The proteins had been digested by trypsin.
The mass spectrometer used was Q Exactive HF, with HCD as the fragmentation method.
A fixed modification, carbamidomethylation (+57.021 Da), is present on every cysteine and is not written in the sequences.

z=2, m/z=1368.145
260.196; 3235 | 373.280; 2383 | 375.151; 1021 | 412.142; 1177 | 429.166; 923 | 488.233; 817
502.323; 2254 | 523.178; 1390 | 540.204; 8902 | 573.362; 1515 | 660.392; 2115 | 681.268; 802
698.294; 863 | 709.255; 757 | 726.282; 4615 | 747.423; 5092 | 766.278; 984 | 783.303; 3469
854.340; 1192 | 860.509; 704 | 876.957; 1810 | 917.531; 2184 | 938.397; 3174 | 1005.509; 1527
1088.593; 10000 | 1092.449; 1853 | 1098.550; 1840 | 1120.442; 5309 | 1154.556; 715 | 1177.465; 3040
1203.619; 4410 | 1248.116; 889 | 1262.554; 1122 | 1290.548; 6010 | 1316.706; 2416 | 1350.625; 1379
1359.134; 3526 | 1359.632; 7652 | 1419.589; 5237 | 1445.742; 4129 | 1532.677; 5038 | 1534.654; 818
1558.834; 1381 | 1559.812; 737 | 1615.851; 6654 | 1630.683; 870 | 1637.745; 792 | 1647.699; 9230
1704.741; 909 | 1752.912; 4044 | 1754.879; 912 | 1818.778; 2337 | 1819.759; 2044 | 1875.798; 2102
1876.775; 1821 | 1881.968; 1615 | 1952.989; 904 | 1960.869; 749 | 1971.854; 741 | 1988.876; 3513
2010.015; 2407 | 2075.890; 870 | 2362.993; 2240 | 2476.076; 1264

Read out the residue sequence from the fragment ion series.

Given a precursor m/z of 1368.145 and a charge of 2+, the neutral mass equals 2734.275 Da.

y-ion ladder, read starting at the C-terminus, from H2O plus a proton (19.018):
y2 260.196: +241.178 = maybe K + L/I; order not shown
y3 373.280: +113.084 = L/I
y4 502.323: +129.043 = E
y5 573.362: +71.039 = A
y6 660.392: +87.030 = S
y7 747.423: +87.031 = S
y8 860.509: +113.086 = L/I
y9 917.531: +57.022 = G
y11 1088.593: +171.062 = maybe G + N; order not shown
y12 1203.619: +115.026 = D
y13 1316.706: +113.087 = L/I
y14 1445.742: +129.036 = E
y15 1558.834: +113.092 = L/I
y16 1615.851: +57.017 = G
y17 1752.912: +137.061 = H
y18 1881.968: +129.056 = E
y19 1952.989: +71.021 = A
y20 2010.015: +57.026 = G
From the last y ion to the whole peptide (MH+): 725.27 = a gap, left open

Take a proton (1.007) as the start and read the b series from the N-terminus:
b? 412.142: +411.135 = a gap, left open
b? 540.204: +128.062 = Q
b? 726.282: +186.078 = W
b? 783.303: +57.021 = G
b? 854.340: +71.037 = A
b? 1120.442: +266.102 = maybe E + H; order not shown
b? 1177.465: +57.023 = G
b? 1290.548: +113.083 = L/I
b? 1419.589: +129.041 = E
b? 1532.677: +113.088 = L/I
b? 1647.699: +115.022 = D
b? 1818.778: +171.079 = maybe G + N; order not shown
b? 1875.798: +57.020 = G
b? 1988.876: +113.078 = L/I
b? 2075.890: +87.014 = S
b? 2362.993: +287.103 = a gap, left open
b? 2476.076: +113.083 = L/I
Step from the final b ion to the whole peptide (MH+ - H2O): 241.20 = maybe K + L/I; order not shown

Sequence with mass gaps: <gap 411.135>QWGAEHGLELD<gap 171.079>GLSSAEL<gap 241.178>. Read L as L or I.

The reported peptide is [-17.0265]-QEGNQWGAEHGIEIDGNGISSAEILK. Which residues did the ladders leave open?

[-17.0265]-QEGN weighs 411.139, for the gap of 411.135.
GN weighs 171.064, for the gap of 171.079.
LK weighs 241.179, for the gap of 241.178.
The whole peptide comes to 2734.283 Da, against 2734.275 measured.

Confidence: 0.99
Ion assignments:
260.20  y2
373.28  y3
375.15  SSAE internal
412.14  b4
502.32  y4
523.18  b5-NH3
540.20  b5
573.36  y5
660.39  y6
709.26  b6-NH3
726.28  b6
747.42  y7
766.28  b7-NH3
783.30  b7
854.34  b8
860.51  y8
876.96  y17++
917.53  y9
938.40  b18++
1005.51  y20++
1088.59  y11
1092.45  a10
1098.55  y21++
1120.44  b10
1177.47  b11
1203.62  y12
1248.12  y24++
1262.55  a12
1290.55  b12
1316.71  y13
1359.13  p-H2O++
1359.63  p-NH3++
1419.59  b13
1445.74  y14
1532.68  b14
1558.83  y15
1615.85  y16
1630.68  b15-NH3
1647.70  b15
1752.91  y17
1818.78  b17
1875.80  b18
1881.97  y18
1952.99  y19
1960.87  a19
1971.85  b19-NH3
1988.88  b19
2010.02  y20
2075.89  b20
2362.99  b23
2476.08  b24